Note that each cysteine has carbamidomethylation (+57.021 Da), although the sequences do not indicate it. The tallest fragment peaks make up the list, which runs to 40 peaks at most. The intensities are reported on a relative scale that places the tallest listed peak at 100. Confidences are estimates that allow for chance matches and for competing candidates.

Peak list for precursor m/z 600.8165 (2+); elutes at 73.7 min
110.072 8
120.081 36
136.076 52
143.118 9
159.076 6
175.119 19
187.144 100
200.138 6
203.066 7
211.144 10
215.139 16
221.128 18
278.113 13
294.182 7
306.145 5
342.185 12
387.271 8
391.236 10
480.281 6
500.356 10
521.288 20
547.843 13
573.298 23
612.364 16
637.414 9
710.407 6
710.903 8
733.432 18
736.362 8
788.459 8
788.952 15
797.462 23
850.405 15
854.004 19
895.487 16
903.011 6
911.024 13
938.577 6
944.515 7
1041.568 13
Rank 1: TGFGSTAVSVFK
Probability: 90%
Not ruled out: nothing close
PTMs: none | Calculated monoisotopic mass: 1199.6186 Da | Error: -0.2 ppm | Bond coverage: 4 of 11 | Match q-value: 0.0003 | From protein: Mitochondrial carrier (A0A0F7SRW3) | Taxon: Phaffia rhodozyma | Neutral mass: 1199.618 Da | Stretches of unproven order: T1-G2, G4-V8, S9-V10, F11-K12
Fragment annotation:
110.072 8 unassigned
120.081 36 imm(F)
136.076 52 unassigned
143.118 9 unassigned
159.076 6 b2
175.119 19 unassigned
187.144 100 unassigned
200.138 6 unassigned
203.066 7 unassigned
211.144 10 unassigned
215.139 16 unassigned
221.128 18 unassigned
278.113 13 unassigned
294.182 7 y2
306.145 5 b3
342.185 12 unassigned
387.271 8 unassigned
391.236 10 unassigned
480.281 6 y4
500.356 10 unassigned
521.288 20 unassigned
547.843 13 unassigned
573.298 23 unassigned
612.364 16 unassigned
637.414 9 unassigned
710.407 6 unassigned
710.903 8 unassigned
733.432 18 unassigned
736.362 8 unassigned
788.459 8 unassigned
788.952 15 unassigned
797.462 23 unassigned
850.405 15 unassigned
854.004 19 unassigned
895.487 16 y9
903.011 6 unassigned
911.024 13 unassigned
938.577 6 unassigned
944.515 7 unassigned
1041.568 13 unassigned

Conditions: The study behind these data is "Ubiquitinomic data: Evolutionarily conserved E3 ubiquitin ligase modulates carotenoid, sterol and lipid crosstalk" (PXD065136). Source species: Phaffia rhodozyma. Experimental condition: strain: CBS 6938; material: cells; time: 12 h culture; extract: K-ε-GG ubiquitin remnant peptide enrichment. Digestion of the proteins employed trypsin. Acquisition: HCD on Q Exactive HF-X.